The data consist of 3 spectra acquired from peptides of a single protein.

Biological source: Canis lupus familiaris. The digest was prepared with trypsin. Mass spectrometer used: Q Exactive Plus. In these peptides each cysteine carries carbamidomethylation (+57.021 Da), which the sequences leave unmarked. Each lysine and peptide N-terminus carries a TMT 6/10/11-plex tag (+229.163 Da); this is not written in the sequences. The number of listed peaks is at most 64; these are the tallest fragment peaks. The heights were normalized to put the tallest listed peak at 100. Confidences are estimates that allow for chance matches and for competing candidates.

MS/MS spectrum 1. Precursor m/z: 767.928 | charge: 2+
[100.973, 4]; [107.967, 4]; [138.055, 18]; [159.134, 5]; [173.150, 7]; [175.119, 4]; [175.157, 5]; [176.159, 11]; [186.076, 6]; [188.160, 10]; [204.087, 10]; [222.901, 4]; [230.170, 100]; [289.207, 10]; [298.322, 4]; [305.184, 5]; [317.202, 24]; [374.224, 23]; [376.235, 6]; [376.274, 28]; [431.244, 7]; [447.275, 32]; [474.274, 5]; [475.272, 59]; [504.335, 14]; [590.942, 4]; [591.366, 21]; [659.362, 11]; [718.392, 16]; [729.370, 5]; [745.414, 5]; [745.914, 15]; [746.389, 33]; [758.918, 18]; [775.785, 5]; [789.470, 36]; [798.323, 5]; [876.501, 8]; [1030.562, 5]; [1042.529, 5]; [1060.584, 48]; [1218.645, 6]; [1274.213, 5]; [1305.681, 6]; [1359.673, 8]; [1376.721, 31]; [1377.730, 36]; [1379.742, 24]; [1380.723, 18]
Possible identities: {"SGTPSSPTSQK": 0.99}
Assignments:
ion	m/z
tag ion	230.170
a(1)	289.207
b(1)	317.202
b(2)	374.224
y(1)	376.274
a(3)	447.275
b(3)	475.272
y(2)	504.335
y(3)	591.366
b(5)	659.362
a(6)	718.392
b(6)	746.389
p-H2O(2+)	758.918
y(5)	789.470
y(6)	876.501
y(8)	1060.584
y(10)	1218.645

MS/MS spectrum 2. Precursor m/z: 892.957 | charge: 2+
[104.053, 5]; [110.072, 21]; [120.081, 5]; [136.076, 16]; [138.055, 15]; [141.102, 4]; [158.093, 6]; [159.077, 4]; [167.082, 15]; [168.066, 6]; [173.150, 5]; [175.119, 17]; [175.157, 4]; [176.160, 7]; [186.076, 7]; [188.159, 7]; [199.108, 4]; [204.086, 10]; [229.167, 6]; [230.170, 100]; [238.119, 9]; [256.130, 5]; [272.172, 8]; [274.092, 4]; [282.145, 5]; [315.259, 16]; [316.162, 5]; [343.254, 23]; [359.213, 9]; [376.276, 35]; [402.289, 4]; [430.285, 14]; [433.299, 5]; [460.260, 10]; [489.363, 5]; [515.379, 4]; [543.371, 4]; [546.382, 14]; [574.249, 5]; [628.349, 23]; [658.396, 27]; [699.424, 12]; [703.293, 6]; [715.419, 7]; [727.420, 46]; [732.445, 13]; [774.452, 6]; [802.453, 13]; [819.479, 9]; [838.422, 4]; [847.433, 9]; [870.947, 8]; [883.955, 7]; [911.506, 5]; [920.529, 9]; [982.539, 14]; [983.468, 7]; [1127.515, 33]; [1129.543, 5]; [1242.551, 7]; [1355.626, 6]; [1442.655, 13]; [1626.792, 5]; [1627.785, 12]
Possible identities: {"LSLDGSPTGMTYGTR": 0.99}
Assignments:
ion	m/z
M immonium	104.053
Y immonium	136.076
y(1)-NH3	158.093
y(1)	175.119
tag ion	230.170
PTG-H2O internal	238.119
PTG internal	256.130
a(1)	315.259
y(3)-NH3	316.162
b(1)	343.254
a(2)	402.289
b(2)	430.285
a(3)	515.379
b(3)	543.371
b(4)	658.396
b(5)	715.419
a(6)	774.452
b(6)	802.453
p-H2O(2+)	883.955
b(8)-H2O	982.539
y(9)	983.468
y(11)	1127.515
y(12)	1242.551
y(13)	1355.626
y(14)	1442.655

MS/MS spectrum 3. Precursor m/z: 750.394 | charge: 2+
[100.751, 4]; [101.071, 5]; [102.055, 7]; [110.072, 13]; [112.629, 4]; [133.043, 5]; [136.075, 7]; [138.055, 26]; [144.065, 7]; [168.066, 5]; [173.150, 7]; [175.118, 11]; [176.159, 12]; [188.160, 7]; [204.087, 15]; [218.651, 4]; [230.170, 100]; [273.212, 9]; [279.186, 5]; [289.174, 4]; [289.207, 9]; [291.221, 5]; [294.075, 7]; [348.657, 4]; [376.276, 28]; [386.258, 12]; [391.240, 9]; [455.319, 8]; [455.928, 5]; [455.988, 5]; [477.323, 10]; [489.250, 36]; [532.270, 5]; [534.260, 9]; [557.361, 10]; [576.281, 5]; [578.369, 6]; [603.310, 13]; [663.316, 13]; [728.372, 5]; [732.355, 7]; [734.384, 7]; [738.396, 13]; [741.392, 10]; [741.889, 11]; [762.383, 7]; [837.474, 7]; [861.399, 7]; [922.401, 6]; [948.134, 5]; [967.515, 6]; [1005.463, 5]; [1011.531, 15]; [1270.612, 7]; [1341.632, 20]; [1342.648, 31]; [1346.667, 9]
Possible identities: {"SGDSSVCTTK": 0.99}
Assignments:
ion	m/z
C(cam) immonium	133.043
tag ion	230.170
a(1)	289.207
y(1)	376.276
y(2)	477.323
b(3)	489.250
b(4)	576.281
y(3)	578.369
b(5)	663.316
a(6)	734.384
y(4)	738.396
p-H2O(2+)	741.392
p-NH3(2+)	741.889
b(6)	762.383
y(5)	837.474
b(7)	922.401
b(8)-H2O	1005.463
y(7)	1011.531

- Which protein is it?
  Plasma kallikrein (KLKB1, A0A8C0NP43).

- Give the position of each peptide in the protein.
  SGTPSSPTSQK (712-722), LSLDGSPTGMTYGTR (800-814), SGDSSVCTTK (826-835).

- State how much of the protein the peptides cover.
  36 of 1085 residues (3%).